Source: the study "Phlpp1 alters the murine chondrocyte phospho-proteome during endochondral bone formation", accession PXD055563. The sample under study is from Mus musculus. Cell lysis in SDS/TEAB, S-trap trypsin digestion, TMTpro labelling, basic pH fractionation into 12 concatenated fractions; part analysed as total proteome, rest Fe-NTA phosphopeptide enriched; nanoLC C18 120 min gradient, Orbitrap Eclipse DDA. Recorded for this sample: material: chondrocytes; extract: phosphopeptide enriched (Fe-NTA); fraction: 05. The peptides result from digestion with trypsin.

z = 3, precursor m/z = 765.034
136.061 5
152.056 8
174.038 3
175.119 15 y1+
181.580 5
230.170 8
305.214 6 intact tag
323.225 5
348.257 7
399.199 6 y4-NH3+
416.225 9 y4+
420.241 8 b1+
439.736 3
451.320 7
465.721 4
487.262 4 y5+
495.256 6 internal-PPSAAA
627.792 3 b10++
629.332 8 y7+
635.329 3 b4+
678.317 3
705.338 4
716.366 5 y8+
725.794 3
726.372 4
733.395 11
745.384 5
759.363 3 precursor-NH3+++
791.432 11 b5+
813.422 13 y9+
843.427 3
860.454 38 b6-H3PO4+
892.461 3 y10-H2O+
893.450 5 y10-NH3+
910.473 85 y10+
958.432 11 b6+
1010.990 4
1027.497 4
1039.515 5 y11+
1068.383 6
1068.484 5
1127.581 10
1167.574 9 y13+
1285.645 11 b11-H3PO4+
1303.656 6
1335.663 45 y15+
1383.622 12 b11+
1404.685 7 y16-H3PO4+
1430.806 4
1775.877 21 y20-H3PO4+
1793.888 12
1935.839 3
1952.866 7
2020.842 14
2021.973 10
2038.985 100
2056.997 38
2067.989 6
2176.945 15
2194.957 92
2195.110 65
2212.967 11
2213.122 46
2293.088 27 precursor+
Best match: (tmtpro)-DSGARS(ph)PAGAEPPSAAAPSGR, probability 99%
Calculated mass: 2292.0820 Da | Share of listed intensity explained: 41% | Backbone bonds with an ion: 13 of 20 | Organism: Mus musculus | Order taken from the database: S2-A4, P7-A8, G9-A10, P18-G20